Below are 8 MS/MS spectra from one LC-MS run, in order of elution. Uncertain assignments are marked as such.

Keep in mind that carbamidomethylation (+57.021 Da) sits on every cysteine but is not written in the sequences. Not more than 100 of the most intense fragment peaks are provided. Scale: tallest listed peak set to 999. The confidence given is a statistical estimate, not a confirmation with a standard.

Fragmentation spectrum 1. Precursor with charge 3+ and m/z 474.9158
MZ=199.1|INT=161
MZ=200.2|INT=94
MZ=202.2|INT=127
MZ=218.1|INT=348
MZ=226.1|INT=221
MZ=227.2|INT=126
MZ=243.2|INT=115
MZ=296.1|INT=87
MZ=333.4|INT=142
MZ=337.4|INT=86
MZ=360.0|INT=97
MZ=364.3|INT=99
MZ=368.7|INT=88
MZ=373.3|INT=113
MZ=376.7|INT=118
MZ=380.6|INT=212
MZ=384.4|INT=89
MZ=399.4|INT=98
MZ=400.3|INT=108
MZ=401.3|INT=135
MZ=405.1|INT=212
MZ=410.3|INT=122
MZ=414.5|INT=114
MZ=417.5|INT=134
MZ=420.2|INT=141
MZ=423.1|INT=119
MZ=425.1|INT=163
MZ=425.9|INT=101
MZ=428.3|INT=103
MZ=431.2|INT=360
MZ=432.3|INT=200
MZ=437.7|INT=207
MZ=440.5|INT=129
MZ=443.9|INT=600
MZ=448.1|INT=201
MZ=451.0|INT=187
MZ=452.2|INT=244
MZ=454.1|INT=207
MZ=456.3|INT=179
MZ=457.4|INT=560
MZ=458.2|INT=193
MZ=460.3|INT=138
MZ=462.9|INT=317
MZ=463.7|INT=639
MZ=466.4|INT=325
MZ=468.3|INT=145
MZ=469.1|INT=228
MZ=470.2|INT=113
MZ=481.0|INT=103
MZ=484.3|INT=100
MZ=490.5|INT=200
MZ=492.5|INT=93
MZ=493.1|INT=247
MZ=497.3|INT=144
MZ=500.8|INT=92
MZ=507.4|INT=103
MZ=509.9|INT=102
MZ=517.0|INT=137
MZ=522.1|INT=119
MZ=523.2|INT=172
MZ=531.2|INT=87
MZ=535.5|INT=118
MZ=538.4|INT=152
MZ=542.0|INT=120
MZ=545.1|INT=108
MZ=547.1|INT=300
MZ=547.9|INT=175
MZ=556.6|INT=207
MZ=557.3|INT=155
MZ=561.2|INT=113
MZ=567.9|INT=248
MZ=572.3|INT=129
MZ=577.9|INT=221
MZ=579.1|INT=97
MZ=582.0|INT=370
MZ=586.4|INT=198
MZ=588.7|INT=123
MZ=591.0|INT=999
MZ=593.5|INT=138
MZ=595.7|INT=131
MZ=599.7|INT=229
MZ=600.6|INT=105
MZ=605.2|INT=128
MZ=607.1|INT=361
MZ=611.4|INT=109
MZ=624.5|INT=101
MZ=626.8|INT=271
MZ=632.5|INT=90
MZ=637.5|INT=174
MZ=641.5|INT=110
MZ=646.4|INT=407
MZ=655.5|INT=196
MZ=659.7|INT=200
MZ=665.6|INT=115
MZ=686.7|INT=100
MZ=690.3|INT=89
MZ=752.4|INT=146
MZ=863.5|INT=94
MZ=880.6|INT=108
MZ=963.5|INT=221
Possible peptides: {"NQSNVQYKKDAK": "favoured"}
Assignments: 218.1 (y2), 243.2 (b2), 376.7 (y6^2+), 490.5 (y8^2+), 547.1 (y9^2+), 591.0 (y10^2+), 752.4 (y6), 880.6 (y7)

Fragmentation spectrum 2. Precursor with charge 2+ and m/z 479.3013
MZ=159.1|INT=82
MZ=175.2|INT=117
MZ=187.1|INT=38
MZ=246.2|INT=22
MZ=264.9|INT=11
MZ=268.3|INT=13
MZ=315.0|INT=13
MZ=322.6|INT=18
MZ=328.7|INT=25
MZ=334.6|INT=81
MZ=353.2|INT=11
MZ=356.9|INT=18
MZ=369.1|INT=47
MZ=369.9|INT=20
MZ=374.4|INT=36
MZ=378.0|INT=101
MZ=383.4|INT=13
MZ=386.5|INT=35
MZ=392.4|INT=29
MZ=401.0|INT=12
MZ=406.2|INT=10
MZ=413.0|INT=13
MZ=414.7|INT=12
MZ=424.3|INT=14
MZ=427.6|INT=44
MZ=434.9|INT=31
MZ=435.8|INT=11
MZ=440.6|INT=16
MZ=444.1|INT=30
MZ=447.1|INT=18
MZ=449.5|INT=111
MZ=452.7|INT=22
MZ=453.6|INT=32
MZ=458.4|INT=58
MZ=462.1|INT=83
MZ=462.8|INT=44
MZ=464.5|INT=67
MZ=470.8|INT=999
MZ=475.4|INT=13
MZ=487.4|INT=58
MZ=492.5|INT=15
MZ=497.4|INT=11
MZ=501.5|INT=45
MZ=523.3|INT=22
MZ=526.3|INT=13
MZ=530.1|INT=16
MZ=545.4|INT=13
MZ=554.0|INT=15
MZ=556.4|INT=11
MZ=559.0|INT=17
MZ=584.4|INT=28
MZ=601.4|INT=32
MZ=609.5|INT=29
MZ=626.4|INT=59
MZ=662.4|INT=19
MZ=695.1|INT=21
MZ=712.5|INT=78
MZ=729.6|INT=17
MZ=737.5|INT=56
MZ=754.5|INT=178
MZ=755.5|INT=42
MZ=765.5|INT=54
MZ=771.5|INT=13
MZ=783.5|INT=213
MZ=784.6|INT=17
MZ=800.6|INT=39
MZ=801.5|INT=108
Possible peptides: {"SVQRIKAR": "probable"}
Mass error: +0.1 ppm
Assignments: 159.1 (a2), 175.2 (y1), 187.1 (b2), 246.2 (y2), 374.4 (y3), 487.4 (y4), 584.4 (b5), 626.4 (y5-NH3), 712.5 (b6), 754.5 (y6-NH3), 765.5 (b7-H2O), 783.5 (b7), 784.6 (b7 isotope)

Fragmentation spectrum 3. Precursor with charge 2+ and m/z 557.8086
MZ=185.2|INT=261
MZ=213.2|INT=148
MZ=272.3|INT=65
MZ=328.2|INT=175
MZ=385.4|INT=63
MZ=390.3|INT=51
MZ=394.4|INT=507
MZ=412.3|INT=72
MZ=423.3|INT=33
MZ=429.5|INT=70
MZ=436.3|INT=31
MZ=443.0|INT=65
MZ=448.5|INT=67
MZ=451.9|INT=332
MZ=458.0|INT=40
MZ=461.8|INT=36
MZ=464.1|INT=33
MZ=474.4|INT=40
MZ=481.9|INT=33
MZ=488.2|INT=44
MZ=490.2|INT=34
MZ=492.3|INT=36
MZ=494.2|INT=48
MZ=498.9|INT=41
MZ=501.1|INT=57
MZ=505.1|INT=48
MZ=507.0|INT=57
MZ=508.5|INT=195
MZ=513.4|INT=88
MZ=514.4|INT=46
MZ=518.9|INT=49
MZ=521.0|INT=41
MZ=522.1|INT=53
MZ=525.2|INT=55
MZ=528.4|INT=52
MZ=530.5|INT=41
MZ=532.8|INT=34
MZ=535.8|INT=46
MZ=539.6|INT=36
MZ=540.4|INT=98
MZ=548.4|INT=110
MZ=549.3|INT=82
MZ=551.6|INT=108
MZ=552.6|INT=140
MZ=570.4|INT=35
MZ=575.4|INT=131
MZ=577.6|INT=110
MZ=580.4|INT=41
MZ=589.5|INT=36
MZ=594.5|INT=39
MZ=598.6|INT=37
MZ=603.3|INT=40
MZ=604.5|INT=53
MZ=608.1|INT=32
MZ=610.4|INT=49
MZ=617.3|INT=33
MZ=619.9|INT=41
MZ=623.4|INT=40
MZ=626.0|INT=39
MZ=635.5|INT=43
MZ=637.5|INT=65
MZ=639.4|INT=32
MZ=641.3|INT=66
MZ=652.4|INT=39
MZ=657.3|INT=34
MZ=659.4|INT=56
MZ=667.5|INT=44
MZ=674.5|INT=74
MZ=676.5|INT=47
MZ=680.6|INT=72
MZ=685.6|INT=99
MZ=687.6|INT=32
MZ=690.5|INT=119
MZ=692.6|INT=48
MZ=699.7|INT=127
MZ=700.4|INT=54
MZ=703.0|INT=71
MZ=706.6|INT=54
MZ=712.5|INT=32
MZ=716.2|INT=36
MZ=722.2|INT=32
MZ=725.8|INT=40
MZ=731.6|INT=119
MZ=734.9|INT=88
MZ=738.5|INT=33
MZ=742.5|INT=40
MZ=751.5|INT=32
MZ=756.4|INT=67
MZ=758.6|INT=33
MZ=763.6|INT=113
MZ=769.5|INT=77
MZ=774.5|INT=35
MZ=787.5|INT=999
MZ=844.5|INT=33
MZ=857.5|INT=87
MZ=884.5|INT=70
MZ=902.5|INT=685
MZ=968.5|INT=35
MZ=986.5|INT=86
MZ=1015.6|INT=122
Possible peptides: {"VLDPDGKGSVK": "probable"}
Mass error: -0.3 ppm
Taxon: Pogona vitticeps
Assignments: 185.2 (a2), 213.2 (b2), 328.2 (b3), 390.3 (y4), 394.4 (y8^2+), 451.9 (y9^2+), 508.5 (y10^2+), 540.4 (b5), 575.4 (y6), 690.5 (y7), 769.5 (y8-H2O), 787.5 (y8), 884.5 (y9-H2O), 902.5 (y9), 968.5 (b10), 1015.6 (y10)

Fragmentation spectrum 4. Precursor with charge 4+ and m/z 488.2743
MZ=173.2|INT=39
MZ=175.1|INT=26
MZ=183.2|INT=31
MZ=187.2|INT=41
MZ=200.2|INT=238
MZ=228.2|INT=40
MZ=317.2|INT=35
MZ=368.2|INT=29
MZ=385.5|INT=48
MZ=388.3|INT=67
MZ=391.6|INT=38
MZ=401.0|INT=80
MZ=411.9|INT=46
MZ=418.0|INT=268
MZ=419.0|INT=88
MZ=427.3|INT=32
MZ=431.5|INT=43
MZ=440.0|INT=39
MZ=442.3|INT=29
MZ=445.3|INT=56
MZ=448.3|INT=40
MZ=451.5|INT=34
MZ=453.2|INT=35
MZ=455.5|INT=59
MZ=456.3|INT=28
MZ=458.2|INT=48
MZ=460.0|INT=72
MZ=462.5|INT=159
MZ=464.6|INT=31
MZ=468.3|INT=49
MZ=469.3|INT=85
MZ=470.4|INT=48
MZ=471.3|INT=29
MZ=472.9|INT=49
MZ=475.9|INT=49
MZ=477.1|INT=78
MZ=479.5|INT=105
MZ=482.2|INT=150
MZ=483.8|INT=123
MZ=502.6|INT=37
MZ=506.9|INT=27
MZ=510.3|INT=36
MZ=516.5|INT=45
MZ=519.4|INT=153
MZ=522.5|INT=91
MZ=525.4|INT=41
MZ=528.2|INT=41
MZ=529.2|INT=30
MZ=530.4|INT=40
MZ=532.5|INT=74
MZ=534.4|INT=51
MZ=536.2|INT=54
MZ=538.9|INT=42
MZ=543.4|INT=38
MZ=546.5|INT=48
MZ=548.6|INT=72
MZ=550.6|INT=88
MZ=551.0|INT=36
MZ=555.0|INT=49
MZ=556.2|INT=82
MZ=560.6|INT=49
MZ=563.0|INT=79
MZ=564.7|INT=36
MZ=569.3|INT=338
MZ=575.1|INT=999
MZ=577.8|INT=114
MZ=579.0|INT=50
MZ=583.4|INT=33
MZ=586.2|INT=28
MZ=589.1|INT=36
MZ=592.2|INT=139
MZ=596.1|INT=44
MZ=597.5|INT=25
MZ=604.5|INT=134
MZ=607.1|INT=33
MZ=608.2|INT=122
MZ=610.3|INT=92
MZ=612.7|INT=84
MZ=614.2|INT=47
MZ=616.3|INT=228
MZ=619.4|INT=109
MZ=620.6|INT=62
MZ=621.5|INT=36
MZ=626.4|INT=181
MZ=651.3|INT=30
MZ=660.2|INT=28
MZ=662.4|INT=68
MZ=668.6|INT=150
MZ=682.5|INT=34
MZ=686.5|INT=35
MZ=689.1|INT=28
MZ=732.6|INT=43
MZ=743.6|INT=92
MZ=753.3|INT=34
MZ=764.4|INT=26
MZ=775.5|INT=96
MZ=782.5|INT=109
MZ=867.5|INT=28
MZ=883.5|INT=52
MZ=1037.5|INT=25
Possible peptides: none found

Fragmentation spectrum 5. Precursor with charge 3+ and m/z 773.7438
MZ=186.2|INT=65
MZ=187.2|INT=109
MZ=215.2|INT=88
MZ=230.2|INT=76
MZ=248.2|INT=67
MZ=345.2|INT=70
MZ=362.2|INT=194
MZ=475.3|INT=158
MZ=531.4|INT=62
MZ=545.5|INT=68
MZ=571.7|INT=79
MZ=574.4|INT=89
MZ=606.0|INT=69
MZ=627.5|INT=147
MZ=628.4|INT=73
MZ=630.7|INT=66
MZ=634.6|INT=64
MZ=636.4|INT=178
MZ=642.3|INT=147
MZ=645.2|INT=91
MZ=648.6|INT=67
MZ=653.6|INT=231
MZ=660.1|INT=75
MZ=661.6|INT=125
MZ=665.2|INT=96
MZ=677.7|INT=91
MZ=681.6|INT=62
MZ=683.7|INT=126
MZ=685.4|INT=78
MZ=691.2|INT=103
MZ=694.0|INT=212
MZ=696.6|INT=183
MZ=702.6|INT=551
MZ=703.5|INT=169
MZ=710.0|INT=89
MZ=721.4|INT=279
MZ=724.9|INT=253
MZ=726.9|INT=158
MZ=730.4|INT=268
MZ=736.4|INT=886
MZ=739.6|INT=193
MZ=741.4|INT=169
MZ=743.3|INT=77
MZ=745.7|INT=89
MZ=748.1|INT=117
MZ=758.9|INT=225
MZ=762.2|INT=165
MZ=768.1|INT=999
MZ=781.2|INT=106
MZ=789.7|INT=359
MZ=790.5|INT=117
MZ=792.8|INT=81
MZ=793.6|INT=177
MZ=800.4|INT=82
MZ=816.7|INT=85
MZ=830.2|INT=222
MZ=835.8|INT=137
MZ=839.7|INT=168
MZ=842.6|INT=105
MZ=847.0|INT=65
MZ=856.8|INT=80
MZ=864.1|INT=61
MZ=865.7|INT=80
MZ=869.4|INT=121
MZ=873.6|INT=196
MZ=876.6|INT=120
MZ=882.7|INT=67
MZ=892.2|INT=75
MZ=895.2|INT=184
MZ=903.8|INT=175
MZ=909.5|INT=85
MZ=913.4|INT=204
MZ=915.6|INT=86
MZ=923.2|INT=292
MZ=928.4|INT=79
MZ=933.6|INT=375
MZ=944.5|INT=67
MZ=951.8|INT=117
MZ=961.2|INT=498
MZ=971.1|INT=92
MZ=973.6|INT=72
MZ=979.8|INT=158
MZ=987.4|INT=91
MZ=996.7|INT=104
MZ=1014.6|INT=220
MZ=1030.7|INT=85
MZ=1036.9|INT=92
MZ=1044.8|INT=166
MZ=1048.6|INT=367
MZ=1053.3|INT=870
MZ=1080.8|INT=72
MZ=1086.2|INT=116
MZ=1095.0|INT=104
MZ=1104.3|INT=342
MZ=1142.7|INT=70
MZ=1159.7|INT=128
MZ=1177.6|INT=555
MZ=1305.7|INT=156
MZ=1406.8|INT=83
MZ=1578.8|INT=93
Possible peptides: not identified

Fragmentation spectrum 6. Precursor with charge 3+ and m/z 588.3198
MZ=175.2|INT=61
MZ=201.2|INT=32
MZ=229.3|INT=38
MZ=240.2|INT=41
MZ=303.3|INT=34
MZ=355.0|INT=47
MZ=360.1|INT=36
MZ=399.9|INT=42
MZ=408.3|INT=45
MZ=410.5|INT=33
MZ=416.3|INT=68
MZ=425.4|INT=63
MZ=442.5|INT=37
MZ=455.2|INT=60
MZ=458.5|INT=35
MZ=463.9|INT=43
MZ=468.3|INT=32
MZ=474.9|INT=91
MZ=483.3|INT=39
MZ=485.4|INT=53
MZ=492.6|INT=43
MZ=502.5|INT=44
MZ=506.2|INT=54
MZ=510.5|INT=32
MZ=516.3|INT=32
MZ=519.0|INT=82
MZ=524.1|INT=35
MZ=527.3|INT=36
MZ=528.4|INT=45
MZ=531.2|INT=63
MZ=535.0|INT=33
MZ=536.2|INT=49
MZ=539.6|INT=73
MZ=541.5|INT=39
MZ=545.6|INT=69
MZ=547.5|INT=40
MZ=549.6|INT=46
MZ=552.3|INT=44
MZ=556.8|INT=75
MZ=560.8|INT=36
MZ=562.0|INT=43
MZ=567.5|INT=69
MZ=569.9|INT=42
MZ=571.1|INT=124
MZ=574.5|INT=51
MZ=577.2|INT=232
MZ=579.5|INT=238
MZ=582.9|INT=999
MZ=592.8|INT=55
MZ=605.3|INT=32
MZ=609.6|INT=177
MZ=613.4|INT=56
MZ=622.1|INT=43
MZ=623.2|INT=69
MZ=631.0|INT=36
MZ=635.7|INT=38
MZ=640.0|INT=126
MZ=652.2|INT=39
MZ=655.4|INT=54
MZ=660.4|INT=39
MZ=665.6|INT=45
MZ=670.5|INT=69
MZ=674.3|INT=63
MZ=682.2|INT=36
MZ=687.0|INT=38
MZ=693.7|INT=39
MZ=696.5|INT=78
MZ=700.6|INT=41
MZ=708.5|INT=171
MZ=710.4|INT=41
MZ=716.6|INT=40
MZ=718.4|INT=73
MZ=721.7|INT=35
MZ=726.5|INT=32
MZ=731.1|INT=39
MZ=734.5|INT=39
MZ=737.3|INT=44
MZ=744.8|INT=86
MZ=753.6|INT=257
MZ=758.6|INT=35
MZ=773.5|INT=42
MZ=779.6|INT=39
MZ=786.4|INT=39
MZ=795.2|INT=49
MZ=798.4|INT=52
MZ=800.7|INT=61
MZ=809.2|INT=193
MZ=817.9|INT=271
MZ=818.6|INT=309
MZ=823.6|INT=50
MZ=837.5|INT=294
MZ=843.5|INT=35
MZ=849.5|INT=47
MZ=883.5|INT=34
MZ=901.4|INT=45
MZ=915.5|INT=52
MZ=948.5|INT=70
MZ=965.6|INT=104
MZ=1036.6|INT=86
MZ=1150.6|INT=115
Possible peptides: none found

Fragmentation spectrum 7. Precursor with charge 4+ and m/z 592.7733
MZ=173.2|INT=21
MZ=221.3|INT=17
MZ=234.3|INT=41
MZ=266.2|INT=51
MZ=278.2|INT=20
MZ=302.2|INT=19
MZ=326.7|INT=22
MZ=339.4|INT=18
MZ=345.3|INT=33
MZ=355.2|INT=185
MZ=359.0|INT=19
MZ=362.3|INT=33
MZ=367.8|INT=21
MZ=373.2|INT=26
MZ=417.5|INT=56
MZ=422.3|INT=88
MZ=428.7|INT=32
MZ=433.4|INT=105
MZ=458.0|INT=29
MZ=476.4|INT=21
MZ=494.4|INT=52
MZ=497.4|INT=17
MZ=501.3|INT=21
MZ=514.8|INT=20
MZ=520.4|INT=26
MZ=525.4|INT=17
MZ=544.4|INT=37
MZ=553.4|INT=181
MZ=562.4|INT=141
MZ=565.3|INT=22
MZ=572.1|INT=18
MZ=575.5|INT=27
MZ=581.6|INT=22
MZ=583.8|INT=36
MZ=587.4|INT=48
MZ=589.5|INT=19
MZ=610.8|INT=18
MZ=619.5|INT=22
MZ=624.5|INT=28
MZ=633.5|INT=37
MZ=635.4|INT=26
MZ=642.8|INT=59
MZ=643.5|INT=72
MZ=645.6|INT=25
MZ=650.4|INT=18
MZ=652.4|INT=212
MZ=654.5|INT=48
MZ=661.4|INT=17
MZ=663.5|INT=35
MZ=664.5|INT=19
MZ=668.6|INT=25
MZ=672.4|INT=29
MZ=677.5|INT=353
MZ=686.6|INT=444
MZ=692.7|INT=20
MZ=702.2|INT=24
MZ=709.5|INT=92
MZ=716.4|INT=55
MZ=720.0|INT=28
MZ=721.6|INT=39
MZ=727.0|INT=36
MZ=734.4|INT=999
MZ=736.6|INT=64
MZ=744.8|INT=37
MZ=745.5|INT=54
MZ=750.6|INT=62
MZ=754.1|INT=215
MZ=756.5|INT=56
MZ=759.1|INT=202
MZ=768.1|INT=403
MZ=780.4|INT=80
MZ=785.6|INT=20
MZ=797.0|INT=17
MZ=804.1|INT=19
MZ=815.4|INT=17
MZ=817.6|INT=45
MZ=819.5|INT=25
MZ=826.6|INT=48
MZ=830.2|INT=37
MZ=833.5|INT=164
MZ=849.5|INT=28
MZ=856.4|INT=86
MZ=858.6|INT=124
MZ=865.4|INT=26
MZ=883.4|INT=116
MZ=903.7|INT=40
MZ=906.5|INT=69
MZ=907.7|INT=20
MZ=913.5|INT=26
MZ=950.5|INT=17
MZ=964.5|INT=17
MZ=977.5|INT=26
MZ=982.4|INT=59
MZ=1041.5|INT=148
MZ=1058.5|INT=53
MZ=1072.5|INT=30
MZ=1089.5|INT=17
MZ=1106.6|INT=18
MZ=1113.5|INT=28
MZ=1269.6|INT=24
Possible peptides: no peptide assigned

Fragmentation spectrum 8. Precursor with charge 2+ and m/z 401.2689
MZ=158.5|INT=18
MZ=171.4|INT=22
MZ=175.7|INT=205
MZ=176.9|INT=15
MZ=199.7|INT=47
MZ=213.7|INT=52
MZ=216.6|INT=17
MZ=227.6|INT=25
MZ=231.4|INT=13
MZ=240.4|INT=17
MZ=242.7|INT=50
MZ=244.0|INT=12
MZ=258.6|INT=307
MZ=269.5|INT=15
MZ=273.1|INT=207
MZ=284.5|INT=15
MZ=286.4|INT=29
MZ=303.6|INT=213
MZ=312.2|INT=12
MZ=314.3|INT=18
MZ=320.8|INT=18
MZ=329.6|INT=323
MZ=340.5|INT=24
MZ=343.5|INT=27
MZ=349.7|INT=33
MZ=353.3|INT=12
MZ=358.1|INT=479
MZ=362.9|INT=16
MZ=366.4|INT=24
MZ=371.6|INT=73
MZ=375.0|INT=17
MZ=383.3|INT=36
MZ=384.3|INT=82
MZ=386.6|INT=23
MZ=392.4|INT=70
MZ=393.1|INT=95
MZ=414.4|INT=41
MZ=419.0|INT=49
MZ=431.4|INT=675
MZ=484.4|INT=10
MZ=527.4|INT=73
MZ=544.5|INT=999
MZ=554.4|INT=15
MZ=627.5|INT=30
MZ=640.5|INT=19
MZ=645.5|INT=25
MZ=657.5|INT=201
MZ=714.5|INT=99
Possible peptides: {"SGILKRK": "uncertain", "SGLIKRK": "uncertain"}
Assignments for the leading candidate: 273.1 (y4^2+), 329.6 (y5^2+), 358.1 (y6^2+), 392.4 (p-H2O^2+), 393.1 (p-NH3^2+), 414.4 (y3-NH3), 431.4 (y3), 527.4 (y4-NH3), 544.5 (y4), 627.5 (a6), 657.5 (y5), 714.5 (y6)

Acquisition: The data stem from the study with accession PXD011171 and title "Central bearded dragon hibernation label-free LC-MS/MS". This sample is of Pogona vitticeps origin. Tissue homogenized in RIPA buffer with protease inhibitors, trypsin digestion, nanoLC C18 60 min gradient, Orbitrap Fusion Lumos positive DDA, HCD with ion-trap MS2, label-free quantification, Mascot search. The protease used was trypsin. Analysis was carried out on Orbitrap Fusion Lumos. Low-resolution MS/MS; allow 0.5 m/z on fragment masses.